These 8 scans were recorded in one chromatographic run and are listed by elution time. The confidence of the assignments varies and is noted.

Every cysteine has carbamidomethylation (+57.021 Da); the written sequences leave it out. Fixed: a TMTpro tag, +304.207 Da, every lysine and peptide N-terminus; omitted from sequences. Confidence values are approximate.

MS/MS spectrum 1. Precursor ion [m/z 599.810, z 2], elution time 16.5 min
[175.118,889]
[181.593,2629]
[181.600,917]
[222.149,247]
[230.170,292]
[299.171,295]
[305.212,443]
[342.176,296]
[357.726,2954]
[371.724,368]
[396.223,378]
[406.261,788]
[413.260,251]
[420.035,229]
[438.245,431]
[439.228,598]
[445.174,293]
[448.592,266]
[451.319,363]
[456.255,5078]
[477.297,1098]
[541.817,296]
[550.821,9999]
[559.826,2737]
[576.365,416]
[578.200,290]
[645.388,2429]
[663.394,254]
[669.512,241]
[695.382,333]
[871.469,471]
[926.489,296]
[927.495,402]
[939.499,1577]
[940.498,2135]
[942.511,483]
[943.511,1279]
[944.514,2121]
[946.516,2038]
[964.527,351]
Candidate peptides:
1. TAVS(+79.97)PPSR | 0.99
Backbone bonds with an ion: 5 of 7
Organism: Mus musculus
Labelled peaks:
[175.118,889] y1
[181.593,2629] ?
[181.600,917] ?
[222.149,247] ?
[230.170,292] ?
[299.171,295] ?
[305.212,443] whole tag
[342.176,296] y3-NH3
[357.726,2954] ?
[371.724,368] ?
[396.223,378] ?
[406.261,788] b1
[413.260,251] ?
[420.035,229] ?
[438.245,431] y4-H2O
[439.228,598] y4-NH3
[445.174,293] ?
[448.592,266] ?
[451.319,363] ?
[456.255,5078] y4
[477.297,1098] b2
[541.817,296] ?
[550.821,9999] p-H3PO4 2+
[559.826,2737] ?
[576.365,416] b3
[578.200,290] ?
[645.388,2429] b4-H3PO4
[663.394,254] ?
[669.512,241] ?
[695.382,333] y7-H3PO4
[871.469,471] ?
[926.489,296] ?
[927.495,402] ?
[939.499,1577] ?
[940.498,2135] ?
[942.511,483] ?
[943.511,1279] ?
[944.514,2121] ?
[946.516,2038] ?
[964.527,351] ?

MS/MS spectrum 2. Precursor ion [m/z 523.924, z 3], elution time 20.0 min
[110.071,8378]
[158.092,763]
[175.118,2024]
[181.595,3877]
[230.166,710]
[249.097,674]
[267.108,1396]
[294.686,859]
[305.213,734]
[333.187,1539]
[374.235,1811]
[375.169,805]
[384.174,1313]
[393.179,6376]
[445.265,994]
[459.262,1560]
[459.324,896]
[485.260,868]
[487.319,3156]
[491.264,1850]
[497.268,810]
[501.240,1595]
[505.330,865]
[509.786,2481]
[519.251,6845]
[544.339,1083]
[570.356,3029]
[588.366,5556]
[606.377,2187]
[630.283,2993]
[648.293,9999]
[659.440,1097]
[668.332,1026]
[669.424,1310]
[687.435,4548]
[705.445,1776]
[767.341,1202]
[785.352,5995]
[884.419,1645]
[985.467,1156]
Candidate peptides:
1. S(+79.97)ITVHEGESAR | 0.98
Backbone bonds with an ion: 7 of 10
Organism: Mus musculus
Labelled peaks:
[110.071,8378] imm H
[158.092,763] y1-NH3
[175.118,2024] y1
[181.595,3877] ?
[230.166,710] ?
[249.097,674] int HE-H2O
[267.108,1396] int HE
[294.686,859] ?
[305.213,734] whole tag
[333.187,1539] y3
[374.235,1811] ?
[375.169,805] ?
[384.174,1313] y7-H2O 2+
[393.179,6376] y7 2+
[445.265,994] ?
[459.262,1560] ?
[459.324,896] ?
[485.260,868] ?
[487.319,3156] b2-H3PO4
[491.264,1850] p-H3PO4 3+
[497.268,810] ?
[501.240,1595] y5-H2O
[505.330,865] ?
[509.786,2481] ?
[519.251,6845] y5
[544.339,1083] ?
[570.356,3029] ?
[588.366,5556] b3-H3PO4
[606.377,2187] ?
[630.283,2993] y6-H2O
[648.293,9999] y6
[659.440,1097] ?
[668.332,1026] b3-H2O
[669.424,1310] ?
[687.435,4548] b4-H3PO4
[705.445,1776] ?
[767.341,1202] y7-H2O
[785.352,5995] y7
[884.419,1645] y8
[985.467,1156] y9

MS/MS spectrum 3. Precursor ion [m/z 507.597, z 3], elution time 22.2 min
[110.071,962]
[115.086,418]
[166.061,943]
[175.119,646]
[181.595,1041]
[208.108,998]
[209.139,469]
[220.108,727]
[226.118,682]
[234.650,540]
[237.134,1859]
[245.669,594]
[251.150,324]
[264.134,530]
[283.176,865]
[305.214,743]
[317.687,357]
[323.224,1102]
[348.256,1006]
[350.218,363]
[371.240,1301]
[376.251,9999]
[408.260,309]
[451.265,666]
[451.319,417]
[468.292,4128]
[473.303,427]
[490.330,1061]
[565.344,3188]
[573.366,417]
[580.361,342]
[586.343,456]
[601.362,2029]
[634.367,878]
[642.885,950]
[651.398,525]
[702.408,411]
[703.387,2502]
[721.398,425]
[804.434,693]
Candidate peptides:
1. APQTSS(+79.97)PPPVR | 0.98
Backbone bonds with an ion: 8 of 10
Organism: Mus musculus
Labelled peaks:
[110.071,962] ?
[115.086,418] ?
[166.061,943] ?
[175.119,646] y1
[181.595,1041] ?
[208.108,998] ?
[209.139,469] ?
[220.108,727] ?
[226.118,682] int PQ
[234.650,540] y4 2+
[237.134,1859] ?
[245.669,594] ?
[251.150,324] ?
[264.134,530] ?
[283.176,865] y5 2+
[305.214,743] whole tag
[317.687,357] y6-H3PO4 2+
[323.224,1102] ?
[348.256,1006] a1
[350.218,363] ?
[371.240,1301] y3
[376.251,9999] b1
[408.260,309] ?
[451.265,666] y4-NH3
[451.319,417] ?
[468.292,4128] y4
[473.303,427] b2
[490.330,1061] ?
[565.344,3188] y5
[573.366,417] a3
[580.361,342] ?
[586.343,456] ?
[601.362,2029] b3
[634.367,878] y6-H3PO4
[642.885,950] ?
[651.398,525] ?
[702.408,411] b4
[703.387,2502] ?
[721.398,425] y7-H3PO4
[804.434,693] ?

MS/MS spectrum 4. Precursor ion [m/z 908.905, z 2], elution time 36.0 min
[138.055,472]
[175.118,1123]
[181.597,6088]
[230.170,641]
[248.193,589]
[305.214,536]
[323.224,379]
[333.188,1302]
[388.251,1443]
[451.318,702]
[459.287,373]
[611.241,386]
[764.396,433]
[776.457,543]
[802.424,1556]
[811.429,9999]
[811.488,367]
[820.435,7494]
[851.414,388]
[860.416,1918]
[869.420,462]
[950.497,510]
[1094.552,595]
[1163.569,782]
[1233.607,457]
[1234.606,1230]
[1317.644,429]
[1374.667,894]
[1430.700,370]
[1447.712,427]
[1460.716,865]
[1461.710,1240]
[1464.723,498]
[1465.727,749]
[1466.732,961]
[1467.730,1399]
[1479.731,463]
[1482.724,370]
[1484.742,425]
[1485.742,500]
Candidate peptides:
1. T(+79.97)ASGSS(+79.97)VTSLEGTR | 0.25
2. T(+79.97)ASGS(+79.97)SVTSLEGTR | 0.20
3. T(+79.97)ASGSSVTS(+79.97)LEGTR | 0.20
4. T(+79.97)AS(+79.97)GSSVTSLEGTR | 0.15
The site of the modification is ambiguous.
Labelled peaks (best match):
[138.055,472] ?
[175.118,1123] y1
[181.597,6088] ?
[230.170,641] ?
[248.193,589] ?
[305.214,536] whole tag
[323.224,379] ?
[333.188,1302] y3
[388.251,1443] ?
[451.318,702] ?
[459.287,373] b2-H3PO4
[611.241,386] ?
[764.396,433] ?
[776.457,543] ?
[802.424,1556] ?
[811.429,9999] ?
[811.488,367] ?
[820.435,7494] ?
[851.414,388] ?
[860.416,1918] ?
[869.420,462] ?
[950.497,510] ?
[1094.552,595] ?
[1163.569,782] ?
[1233.607,457] y13-H3PO4
[1234.606,1230] ?
[1317.644,429] ?
[1374.667,894] ?
[1430.700,370] ?
[1447.712,427] ?
[1460.716,865] ?
[1461.710,1240] ?
[1464.723,498] ?
[1465.727,749] ?
[1466.732,961] ?
[1467.730,1399] ?
[1479.731,463] ?
[1482.724,370] ?
[1484.742,425] ?
[1485.742,500] ?

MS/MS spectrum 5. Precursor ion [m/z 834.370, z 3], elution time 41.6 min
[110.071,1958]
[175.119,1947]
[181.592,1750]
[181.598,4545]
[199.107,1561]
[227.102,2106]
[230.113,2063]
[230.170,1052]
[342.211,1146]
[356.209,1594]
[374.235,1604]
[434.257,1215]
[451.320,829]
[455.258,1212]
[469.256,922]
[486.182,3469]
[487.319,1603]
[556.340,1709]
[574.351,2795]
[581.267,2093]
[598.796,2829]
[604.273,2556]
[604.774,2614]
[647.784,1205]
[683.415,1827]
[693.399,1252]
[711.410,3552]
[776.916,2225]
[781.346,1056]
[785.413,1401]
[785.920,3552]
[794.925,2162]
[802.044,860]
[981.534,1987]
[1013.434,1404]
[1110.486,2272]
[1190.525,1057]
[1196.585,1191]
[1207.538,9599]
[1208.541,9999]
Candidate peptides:
1. S(+79.97)ISHPESGDPPTMAEGEGYR | 0.90
2. SIS(+79.97)HPESGDPPTMAEGEGYR | 0.10
The site of the modification is ambiguous.
Backbone bonds with an ion: 6 of 19
Organism: Mus musculus
Labelled peaks (best match):
[110.071,1958] imm H
[175.119,1947] y1
[181.592,1750] ?
[181.598,4545] ?
[199.107,1561] int PT
[227.102,2106] int PE
[230.113,2063] ?
[230.170,1052] ?
[342.211,1146] ?
[356.209,1594] b4-H3PO4 2+
[374.235,1604] ?
[434.257,1215] ?
[451.320,829] ?
[455.258,1212] ?
[469.256,922] b6-H3PO4 2+
[486.182,3469] int PESGD
[487.319,1603] b2-H3PO4
[556.340,1709] ?
[574.351,2795] b3-H3PO4
[581.267,2093] y5
[598.796,2829] b9-H3PO4 2+
[604.273,2556] y11 2+
[604.774,2614] y11 2+ 13C
[647.784,1205] b9 2+
[683.415,1827] ?
[693.399,1252] ?
[711.410,3552] b4-H3PO4
[776.916,2225] ?
[781.346,1056] y7
[785.413,1401] ?
[785.920,3552] ?
[794.925,2162] ?
[802.044,860] ?
[981.534,1987] ?
[1013.434,1404] y9
[1110.486,2272] y10
[1190.525,1057] ?
[1196.585,1191] b9-H3PO4
[1207.538,9599] y11
[1208.541,9999] y11 13C

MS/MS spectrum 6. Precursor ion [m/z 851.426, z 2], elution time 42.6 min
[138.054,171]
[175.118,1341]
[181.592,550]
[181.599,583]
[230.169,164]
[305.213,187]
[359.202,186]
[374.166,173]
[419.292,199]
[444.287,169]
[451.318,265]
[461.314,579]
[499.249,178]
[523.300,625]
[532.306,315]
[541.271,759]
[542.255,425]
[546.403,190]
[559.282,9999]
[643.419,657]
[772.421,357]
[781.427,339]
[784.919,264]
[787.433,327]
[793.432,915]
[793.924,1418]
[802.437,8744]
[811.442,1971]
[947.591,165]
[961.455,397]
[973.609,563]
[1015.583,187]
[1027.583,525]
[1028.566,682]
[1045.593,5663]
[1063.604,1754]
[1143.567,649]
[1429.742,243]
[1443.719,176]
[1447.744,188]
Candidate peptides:
1. RLS(+79.97)SLSDPASER | 0.85
Backbone bonds with an ion: 4 of 11
Labelled peaks:
[138.054,171] ?
[175.118,1341] y1
[181.592,550] ?
[181.599,583] ?
[230.169,164] ?
[305.213,187] whole tag
[359.202,186] ?
[374.166,173] y3-NH3
[419.292,199] ?
[444.287,169] ?
[451.318,265] ?
[461.314,579] b1
[499.249,178] ?
[523.300,625] b7-H3PO4 2+
[532.306,315] ?
[541.271,759] y5-H2O
[542.255,425] y5-NH3
[546.403,190] a2
[559.282,9999] y5
[643.419,657] b3-H3PO4
[772.421,357] ?
[781.427,339] ?
[784.919,264] ?
[787.433,327] ?
[793.432,915] ?
[793.924,1418] ?
[802.437,8744] p-H3PO4 2+
[811.442,1971] ?
[947.591,165] ?
[961.455,397] y9
[973.609,563] ?
[1015.583,187] ?
[1027.583,525] ?
[1028.566,682] ?
[1045.593,5663] b7-H3PO4
[1063.604,1754] ?
[1143.567,649] b7
[1429.742,243] ?
[1443.719,176] ?
[1447.744,188] ?

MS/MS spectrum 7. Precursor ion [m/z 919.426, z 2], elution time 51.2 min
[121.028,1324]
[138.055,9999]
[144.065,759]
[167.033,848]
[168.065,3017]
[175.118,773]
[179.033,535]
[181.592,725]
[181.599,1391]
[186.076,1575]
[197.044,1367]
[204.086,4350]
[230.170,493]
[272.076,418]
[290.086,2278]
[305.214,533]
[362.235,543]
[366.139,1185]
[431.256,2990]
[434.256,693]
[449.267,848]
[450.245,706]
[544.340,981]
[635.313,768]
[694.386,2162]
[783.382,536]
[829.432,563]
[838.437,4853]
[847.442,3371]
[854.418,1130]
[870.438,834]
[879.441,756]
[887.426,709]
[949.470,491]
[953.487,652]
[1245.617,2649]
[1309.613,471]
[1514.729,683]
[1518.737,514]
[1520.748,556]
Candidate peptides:
1. GS(+79.97)PQAGM(+15.99)DLSFATR | 0.90
Backbone bonds with an ion: 4 of 13
Organism: Mus musculus
Labelled peaks:
[121.028,1324] ?
[138.055,9999] ?
[144.065,759] ?
[167.033,848] ?
[168.065,3017] ?
[175.118,773] y1
[179.033,535] ?
[181.592,725] ?
[181.599,1391] ?
[186.076,1575] ?
[197.044,1367] ?
[204.086,4350] ?
[230.170,493] ?
[272.076,418] ?
[290.086,2278] ?
[305.214,533] whole tag
[362.235,543] b1
[366.139,1185] ?
[431.256,2990] b2-H3PO4
[434.256,693] ?
[449.267,848] ?
[450.245,706] ?
[544.340,981] ?
[635.313,768] ?
[694.386,2162] y6
[783.382,536] ?
[829.432,563] ?
[838.437,4853] ?
[847.442,3371] ?
[854.418,1130] ?
[870.438,834] p-H3PO4 2+
[879.441,756] ?
[887.426,709] p-CH4SO 2+
[949.470,491] y9-CH4SO
[953.487,652] ?
[1245.617,2649] y12-CH4SO
[1309.613,471] y12
[1514.729,683] ?
[1518.737,514] ?
[1520.748,556] ?

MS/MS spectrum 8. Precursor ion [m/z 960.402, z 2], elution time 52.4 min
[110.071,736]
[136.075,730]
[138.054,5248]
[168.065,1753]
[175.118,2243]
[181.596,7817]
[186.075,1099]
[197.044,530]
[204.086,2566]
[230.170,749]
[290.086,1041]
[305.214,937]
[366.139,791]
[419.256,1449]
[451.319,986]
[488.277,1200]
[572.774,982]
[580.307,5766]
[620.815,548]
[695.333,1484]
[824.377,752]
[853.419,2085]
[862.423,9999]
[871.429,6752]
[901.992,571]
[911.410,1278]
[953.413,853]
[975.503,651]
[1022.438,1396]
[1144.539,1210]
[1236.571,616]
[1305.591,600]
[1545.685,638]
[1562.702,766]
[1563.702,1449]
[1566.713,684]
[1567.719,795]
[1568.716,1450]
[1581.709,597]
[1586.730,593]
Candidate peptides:
1. NS(+79.97)TLS(+79.97)EEDYIER | 0.95
Backbone bonds with an ion: 6 of 11
Organism: Mus musculus
Labelled peaks:
[110.071,736] ?
[136.075,730] imm Y
[138.054,5248] ?
[168.065,1753] ?
[175.118,2243] y1
[181.596,7817] ?
[186.075,1099] ?
[197.044,530] ?
[204.086,2566] ?
[230.170,749] ?
[290.086,1041] ?
[305.214,937] whole tag
[366.139,791] ?
[419.256,1449] b1
[451.319,986] ?
[488.277,1200] b2-H3PO4
[572.774,982] ?
[580.307,5766] y4
[620.815,548] ?
[695.333,1484] y5
[824.377,752] y6
[853.419,2085] ?
[862.423,9999] ?
[871.429,6752] ?
[901.992,571] ?
[911.410,1278] p-H3PO4 2+
[953.413,853] y7
[975.503,651] ?
[1022.438,1396] y8-H3PO4
[1144.539,1210] ?
[1236.571,616] y10-H3PO4
[1305.591,600] ?
[1545.685,638] ?
[1562.702,766] ?
[1563.702,1449] ?
[1566.713,684] ?
[1567.719,795] ?
[1568.716,1450] ?
[1581.709,597] ?
[1586.730,593] ?

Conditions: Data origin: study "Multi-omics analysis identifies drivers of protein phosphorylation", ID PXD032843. organism=Mus musculus. Proteins were proteolysed with trypsin. Precursor fragmentation: HCD.